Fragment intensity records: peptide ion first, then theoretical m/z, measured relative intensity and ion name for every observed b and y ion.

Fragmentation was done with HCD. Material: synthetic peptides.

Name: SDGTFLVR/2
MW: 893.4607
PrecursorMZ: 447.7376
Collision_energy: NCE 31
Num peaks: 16
175.119 34 y1
203.066 54 b2
260.088 15 b3
267.674 2 y4(2+)
274.187 19 y2
346.708 1 y6(2+)
361.135 4 b4
387.271 40 y3
404.222 2 y7(2+)
508.204 1 b5
534.340 80 y4
621.288 1 b6
635.388 18 y5
692.409 100 y6
720.356 1 b7
807.436 14 y7

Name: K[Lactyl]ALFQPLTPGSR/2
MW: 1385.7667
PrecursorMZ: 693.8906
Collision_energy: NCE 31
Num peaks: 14
175.119 20 y1
272.160 34 b2
385.245 46 b3
416.225 23 y4
517.273 10 y5
532.313 10 b4
630.357 17 y6
660.372 7 b5
727.410 100 y7
855.468 29 y8
1002.537 28 y9
1115.621 18 y10
1125.630 1 b10
1186.658 1 y11

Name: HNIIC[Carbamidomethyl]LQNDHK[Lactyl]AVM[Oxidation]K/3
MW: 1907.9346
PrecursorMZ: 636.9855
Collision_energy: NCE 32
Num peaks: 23
147.113 25 y1
252.109 49 b2
294.148 19 y2
319.658 1 b5(2+)
365.193 21 b3
393.217 7 y3
401.218 10 y6(2+)
458.731 1 y7(2+)
464.254 5 y4
478.277 15 b4
515.753 2 y8(2+)
554.764 1 b9(2+)
579.782 1 y9(2+)
636.324 100 y10(2+)
664.370 10 y5
758.870 1 b12(2+)
801.429 19 y6
808.404 1 b13(2+)
881.922 1 b14(2+)
916.456 4 y7
1030.499 6 y8
1158.557 4 y9
1271.641 4 y10

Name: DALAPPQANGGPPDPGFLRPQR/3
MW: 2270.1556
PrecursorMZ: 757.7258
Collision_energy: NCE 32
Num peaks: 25
175.119 25 y1
187.071 19 b2
300.155 50 b3
303.178 2 y2
371.193 20 b4
400.230 3 y3
468.245 3 b5
485.783 100 y8(2+)
556.331 1 y4
565.298 1 b6
591.823 1 y10(2+)
640.349 4 y11(2+)
668.860 1 y12(2+)
697.370 1 y13(2+)
754.392 1 y14(2+)
764.394 1 b8
789.910 6 y15(2+)
902.466 10 y17(2+)
935.458 2 b10
950.992 66 y18(2+)
970.558 33 y8
986.511 12 y19(2+)
1043.053 1 y20(2+)
1085.585 1 y9
1186.585 1 b13

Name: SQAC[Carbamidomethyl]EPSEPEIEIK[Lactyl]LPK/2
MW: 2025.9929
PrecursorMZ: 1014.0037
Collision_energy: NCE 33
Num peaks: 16
147.113 12 y1
216.098 100 b2
244.166 56 y2
287.135 81 b3
357.250 15 y3
557.366 25 y4
569.840 5 y9(2+)
670.450 15 y5
726.403 7 y12(2+)
799.492 17 y6
912.576 10 y7
1138.672 92 y9
1267.714 7 y10
1354.746 13 y11
1451.799 100 y12
1580.842 12 y13

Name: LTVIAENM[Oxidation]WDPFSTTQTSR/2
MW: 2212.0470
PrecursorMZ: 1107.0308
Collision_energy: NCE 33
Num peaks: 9
175.119 44 y1
215.139 12 b2
314.207 13 b3
427.292 13 b4
693.353 15 y6
780.385 17 y7
1024.506 100 y9
1139.533 25 y10
1325.612 31 y11

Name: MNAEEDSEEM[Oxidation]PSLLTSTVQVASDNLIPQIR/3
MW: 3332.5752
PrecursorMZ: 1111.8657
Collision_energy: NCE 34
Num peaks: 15
175.119 22 y1
246.091 3 b2
288.203 7 y2
317.128 5 b3
513.314 100 y4
626.398 12 y5
690.240 5 b6
853.525 11 y7
968.552 5 y8
1055.584 17 y9
1126.621 21 y10
1182.393 8 b10
1225.690 6 y11
1353.749 9 y12
1452.817 4 y13

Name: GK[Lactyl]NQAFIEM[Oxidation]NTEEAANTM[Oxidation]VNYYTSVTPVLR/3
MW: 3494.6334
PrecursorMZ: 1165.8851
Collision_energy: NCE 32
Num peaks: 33
175.119 21 y1
258.145 9 b2
286.145 2 b5(2+)
288.203 17 y2
372.188 7 b3
387.271 2 y3
416.222 5 b7(2+)
484.324 100 y4
500.246 23 b4
554.261 7 b9(2+)
571.283 19 b5
585.372 36 y5
684.440 10 y6
718.352 22 b6
771.472 39 y7
779.900 3 y13(2+)
826.367 6 b14(2+)
831.436 9 b7
872.520 62 y8
960.479 5 b8
1035.583 39 y9
1087.525 17 y19(2+)
1149.504 5 b20(2+)
1198.647 28 y10
1221.557 3 b10
1268.588 1 y22(2+)
1312.690 24 y11
1322.604 5 b11
1411.758 6 y12
1619.755 1 y28(2+)
1719.813 5 y29(2+)
1836.807 4 b16
1844.921 3 y16